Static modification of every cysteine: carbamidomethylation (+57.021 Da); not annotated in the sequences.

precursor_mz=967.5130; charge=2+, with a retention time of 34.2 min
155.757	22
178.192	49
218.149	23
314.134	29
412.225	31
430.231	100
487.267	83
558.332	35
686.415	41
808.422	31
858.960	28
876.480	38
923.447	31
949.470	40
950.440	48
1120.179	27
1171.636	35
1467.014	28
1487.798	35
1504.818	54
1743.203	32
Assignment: (pyro)-QPPESLKLEAGDKKPDAK
How sure: 90%
Modifications: cyclisation to pyroglutamate on the N-terminus
Formula: C85H140N22O29
Monoisotopic mass: 1933.0157 Da
Precursor mass error: -2.2 ppm
Matched intensity: 53%
From protein: NADH dehydrogenase [ubiquinone] iron-sulfur protein 3, mitochondrial (NDUFS3, O75489)
Protein's organism: Homo sapiens
Observed mass: 1933.011 Da
Order not fixed by the main ion series: Q1-K7, E9-D12, P15-D16, A17-K18
Peak annotations:
- y4, 430.23
- b14, 1504.82
- y6, 686.42
- b8, 876.48
- y5, 558.33
- b14-NH3, 1487.80
- y11, 1171.64
- y4-H2O, 412.23
- internal-PES, 314.13
- b16++, 858.96
- y2, 218.15

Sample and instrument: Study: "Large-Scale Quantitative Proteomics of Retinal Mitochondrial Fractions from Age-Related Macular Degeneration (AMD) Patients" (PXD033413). Sample source (organism): Homo sapiens. Experimental condition: material: retinal pigment epithelium, organelle-enriched fraction; clinical group: no AMD (Minnesota Grading System stage 1). Proteolytic enzyme: trypsin. MS/MS acquired on Orbitrap Fusion Lumos.